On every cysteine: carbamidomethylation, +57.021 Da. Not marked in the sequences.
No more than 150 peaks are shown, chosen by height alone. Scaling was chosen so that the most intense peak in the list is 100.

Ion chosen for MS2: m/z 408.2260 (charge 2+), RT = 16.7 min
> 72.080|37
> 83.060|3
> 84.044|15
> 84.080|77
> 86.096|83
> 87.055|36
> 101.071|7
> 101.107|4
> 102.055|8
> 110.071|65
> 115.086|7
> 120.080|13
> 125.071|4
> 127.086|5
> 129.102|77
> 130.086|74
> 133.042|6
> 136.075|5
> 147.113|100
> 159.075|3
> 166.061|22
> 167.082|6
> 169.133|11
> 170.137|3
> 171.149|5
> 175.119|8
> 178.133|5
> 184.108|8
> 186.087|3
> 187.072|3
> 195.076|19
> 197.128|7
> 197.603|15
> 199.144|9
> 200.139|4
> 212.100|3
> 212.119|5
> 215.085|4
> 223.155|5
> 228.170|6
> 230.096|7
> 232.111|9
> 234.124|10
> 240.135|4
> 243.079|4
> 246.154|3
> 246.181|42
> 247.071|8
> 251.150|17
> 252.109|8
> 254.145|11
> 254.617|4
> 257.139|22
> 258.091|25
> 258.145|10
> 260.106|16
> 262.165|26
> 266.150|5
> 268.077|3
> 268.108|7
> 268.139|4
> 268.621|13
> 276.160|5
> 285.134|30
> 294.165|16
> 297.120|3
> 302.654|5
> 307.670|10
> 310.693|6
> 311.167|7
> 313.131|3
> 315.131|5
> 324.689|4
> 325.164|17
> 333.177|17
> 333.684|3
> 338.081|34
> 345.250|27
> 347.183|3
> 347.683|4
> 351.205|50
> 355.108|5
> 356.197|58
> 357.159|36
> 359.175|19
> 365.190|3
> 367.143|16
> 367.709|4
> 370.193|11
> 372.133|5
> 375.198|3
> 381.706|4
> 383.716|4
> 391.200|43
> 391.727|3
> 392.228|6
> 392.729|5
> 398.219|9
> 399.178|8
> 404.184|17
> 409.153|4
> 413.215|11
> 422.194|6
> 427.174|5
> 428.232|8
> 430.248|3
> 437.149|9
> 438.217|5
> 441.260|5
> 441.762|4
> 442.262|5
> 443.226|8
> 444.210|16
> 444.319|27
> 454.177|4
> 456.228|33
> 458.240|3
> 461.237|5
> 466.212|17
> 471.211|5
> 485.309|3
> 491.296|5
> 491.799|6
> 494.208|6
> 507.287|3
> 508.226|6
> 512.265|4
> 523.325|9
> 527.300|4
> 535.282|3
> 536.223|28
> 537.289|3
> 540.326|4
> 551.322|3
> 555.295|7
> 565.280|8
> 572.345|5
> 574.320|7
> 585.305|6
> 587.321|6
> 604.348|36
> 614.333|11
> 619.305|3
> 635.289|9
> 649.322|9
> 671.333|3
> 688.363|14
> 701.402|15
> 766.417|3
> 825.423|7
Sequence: NPCVVVK (very strong)
Modified residues: only the fixed ones
Chemical formula: C35H62N10O10S
Backbone bonds with an ion: 6 of 6
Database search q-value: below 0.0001
Protein match: Myosin-B/C (O00936)
Protein positions: 848-854
Observed mass: 814.437 Da
Labelled peaks:
  72.08 immonium V
  84.08 immonium K-NH3
  87.06 a(1)
  101.11 immonium K
  129.10 y(1)-H2O
  130.09 y(1)-NH3
  133.04 immonium C(cam)
  147.11 y(1)
  184.11 a(2)
  195.08 b(2)-NH3
  212.10 b(2)
  228.17 y(2)-H2O
  246.18 y(2)
  294.17 y(5)-NH3++
  345.25 y(3)
  351.21 y(6)++
  355.11 b(3)-NH3
  357.16 PCV internal
  359.18 CVV internal
  372.13 b(3)
  444.32 y(4)
  454.18 b(4)-NH3
  456.23 PCVV internal
  458.24 CVVV internal
  555.30 PCVVV internal
  587.32 y(5)-NH3
  604.35 y(5)
  701.40 y(6)

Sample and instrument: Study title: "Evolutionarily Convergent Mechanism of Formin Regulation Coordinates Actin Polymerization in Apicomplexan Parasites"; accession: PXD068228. Species: Toxoplasma gondii ME49. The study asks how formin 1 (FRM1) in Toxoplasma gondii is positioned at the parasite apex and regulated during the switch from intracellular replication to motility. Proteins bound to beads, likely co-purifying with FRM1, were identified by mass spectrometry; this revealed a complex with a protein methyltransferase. Digested with trypsin. Instrument used: Orbitrap Eclipse.